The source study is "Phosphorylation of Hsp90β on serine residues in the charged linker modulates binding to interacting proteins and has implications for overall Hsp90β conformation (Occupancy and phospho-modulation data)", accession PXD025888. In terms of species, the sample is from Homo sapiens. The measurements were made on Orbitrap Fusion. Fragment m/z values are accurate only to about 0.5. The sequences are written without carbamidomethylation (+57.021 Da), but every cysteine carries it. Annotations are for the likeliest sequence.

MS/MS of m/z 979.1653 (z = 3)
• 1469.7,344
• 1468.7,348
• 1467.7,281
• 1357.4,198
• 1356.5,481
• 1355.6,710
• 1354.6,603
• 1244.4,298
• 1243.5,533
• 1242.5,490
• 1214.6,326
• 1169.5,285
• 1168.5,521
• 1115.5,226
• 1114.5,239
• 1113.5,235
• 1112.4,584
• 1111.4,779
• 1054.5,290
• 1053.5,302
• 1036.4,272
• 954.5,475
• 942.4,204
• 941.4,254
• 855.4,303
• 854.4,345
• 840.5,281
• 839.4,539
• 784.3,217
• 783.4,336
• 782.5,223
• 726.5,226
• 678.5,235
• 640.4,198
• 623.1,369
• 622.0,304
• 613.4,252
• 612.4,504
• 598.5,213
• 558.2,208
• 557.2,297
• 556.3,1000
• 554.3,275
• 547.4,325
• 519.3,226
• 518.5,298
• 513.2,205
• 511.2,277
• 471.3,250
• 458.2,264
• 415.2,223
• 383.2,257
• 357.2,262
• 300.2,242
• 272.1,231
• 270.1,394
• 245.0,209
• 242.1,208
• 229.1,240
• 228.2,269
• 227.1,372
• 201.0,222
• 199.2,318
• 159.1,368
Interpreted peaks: 159.1 -> Imm-W, 270.1 -> y2+, 383.2 -> y3+, 471.3 -> b10++, 511.2 -> y4+, 554.3 -> b5+, 556.3 -> b12++, 612.4 -> y5+, 613.4 -> y5+ M+1, 622.0 -> b13++, 678.5 -> b14++, 783.4 -> b8+, 784.3 -> b8+ M+1, 839.4 -> y8+, 840.5 -> y8+ M+1, 854.4 -> b9+, 941.4 -> b10+, 954.5 -> y9+, 1036.4 -> b11-H2O+ or y10-NH3+, 1053.5 -> y10+, 1111.4 -> b12+, 1112.4 -> b12+ M+1, 1168.5 -> y11+, 1169.5 -> y11+ M+1, 1242.5 -> b13+, 1354.6 -> y12+, 1355.6 -> b14+, 1356.5 -> b14+ M+1, 1467.7 -> y13+, 1468.7 -> b15+, 1469.7 -> b15+ M+1
Likeliest peptide: DHGMLSAAASLGMILLWDVDGGLTQIDK[Label:13C(6)15N(2)]
Match confidence: 0.99
Modifications: a heavy SILAC label on K28
Precursor mass error: +1.0 ppm
Bond coverage: 17 of 27
Protein match: 26S proteasome non-ATPase regulatory subunit 2 (PSMD2, Q13200)
Protein positions: 404-431
Protein's organism: Homo sapiens
Neutral mass: 2934.474 Da